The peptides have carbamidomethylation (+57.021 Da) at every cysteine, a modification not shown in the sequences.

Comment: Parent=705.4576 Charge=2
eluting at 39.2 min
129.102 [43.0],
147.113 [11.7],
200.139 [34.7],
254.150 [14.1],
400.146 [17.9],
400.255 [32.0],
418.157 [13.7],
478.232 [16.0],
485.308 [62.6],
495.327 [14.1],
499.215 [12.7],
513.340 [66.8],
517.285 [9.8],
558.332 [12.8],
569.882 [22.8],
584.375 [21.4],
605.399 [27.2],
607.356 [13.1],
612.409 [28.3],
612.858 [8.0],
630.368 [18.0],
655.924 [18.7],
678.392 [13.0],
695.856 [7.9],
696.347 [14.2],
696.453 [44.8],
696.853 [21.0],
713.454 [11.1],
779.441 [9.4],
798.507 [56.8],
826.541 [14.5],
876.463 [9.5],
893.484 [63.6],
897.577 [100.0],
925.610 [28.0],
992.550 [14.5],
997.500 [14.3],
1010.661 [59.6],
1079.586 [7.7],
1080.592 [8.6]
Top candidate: VTAKIVTLVPAGIK (prob. 99%)
Formula: C66H120N16O17; Calculated monoisotopic mass: 1408.9017 Da; Matched intensity: 70%; Observed mass: 1408.901 Da; Order taken from the database: P10-I13
Fragment assignments:
129.102 [43.0] = y1-H2O+,
147.113 [11.7] = y1+,
200.139 [34.7] = internal AK,
254.150 [14.1] = b3-H2O+,
400.146 [17.9] = unassigned,
400.255 [32.0] = b4+,
418.157 [13.7] = unassigned,
478.232 [16.0] = unassigned,
485.308 [62.6] = y5+,
495.327 [14.1] = b5-H2O+,
499.215 [12.7] = unassigned,
513.340 [66.8] = b5+,
517.285 [9.8] = unassigned,
558.332 [12.8] = unassigned,
569.882 [22.8] = y11++,
584.375 [21.4] = y6+,
605.399 [27.2] = y12++,
607.356 [13.1] = unassigned,
612.409 [28.3] = b6+,
612.858 [8.0] = unassigned,
630.368 [18.0] = unassigned,
655.924 [18.7] = y13++,
678.392 [13.0] = unassigned,
695.856 [7.9] = unassigned,
696.347 [14.2] = unassigned,
696.453 [44.8] = p-H2O++,
696.853 [21.0] = unassigned,
713.454 [11.1] = b7+,
779.441 [9.4] = unassigned,
798.507 [56.8] = y8+,
826.541 [14.5] = b8+,
876.463 [9.5] = unassigned,
893.484 [63.6] = unassigned,
897.577 [100.0] = y9+,
925.610 [28.0] = b9+,
992.550 [14.5] = unassigned,
997.500 [14.3] = unassigned,
1010.661 [59.6] = y10+,
1079.586 [7.7] = unassigned,
1080.592 [8.6] = unassigned

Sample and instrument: Sample conditions: run type: standard. Acquired with HCD fragmentation. No biological sample was used; the peptides were synthesised.